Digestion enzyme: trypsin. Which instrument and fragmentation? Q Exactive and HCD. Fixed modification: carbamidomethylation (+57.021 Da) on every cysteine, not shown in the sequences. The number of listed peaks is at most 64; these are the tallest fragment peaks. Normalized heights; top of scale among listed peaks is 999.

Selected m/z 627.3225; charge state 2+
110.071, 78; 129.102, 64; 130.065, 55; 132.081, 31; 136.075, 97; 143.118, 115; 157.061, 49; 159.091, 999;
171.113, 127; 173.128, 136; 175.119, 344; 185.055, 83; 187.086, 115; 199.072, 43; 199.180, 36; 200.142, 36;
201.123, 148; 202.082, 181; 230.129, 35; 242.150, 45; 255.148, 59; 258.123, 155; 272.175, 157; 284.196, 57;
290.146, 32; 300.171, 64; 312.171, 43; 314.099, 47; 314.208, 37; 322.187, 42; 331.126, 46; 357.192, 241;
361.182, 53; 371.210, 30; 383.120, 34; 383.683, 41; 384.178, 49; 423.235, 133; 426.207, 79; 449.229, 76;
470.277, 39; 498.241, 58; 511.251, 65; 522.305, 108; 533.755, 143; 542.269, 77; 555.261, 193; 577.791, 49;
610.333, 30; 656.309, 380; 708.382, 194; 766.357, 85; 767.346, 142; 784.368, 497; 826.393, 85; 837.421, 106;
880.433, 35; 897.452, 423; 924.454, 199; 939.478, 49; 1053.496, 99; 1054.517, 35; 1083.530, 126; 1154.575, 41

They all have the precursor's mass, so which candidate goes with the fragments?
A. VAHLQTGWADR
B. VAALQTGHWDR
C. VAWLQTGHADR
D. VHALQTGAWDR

(C)
Count the b and y ions that match: 8 for A, 8 for B, 16 for C and 4 for D.

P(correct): 99%
Fragment assignments: 175.12 y1, 290.15 y2, 361.18 y3, 498.24 y4, 555.26 y5, 656.31 y6, 784.37 y7, 897.45 y8, 449.23 y8^2+, 1083.53 y9, 542.27 y9^2+, 1154.58 y10, 577.79 y10^2+, 171.11 b2, 357.19 b3, 470.28 b4, 766.36 y7-H2O, 767.35 y7-NH3, 383.68 y7-H2O^2+, 384.18 y7-NH3^2+, 880.43 y8-NH3, 533.76 y9-NH3^2+, 143.12 a2, 230.13 int AW-CO, 242.15 int LQ, 258.12 int AW, 272.18 int WL-CO, 300.17 int WL, 371.21 int AWL, 110.07 imm(H), 159.09 imm(W)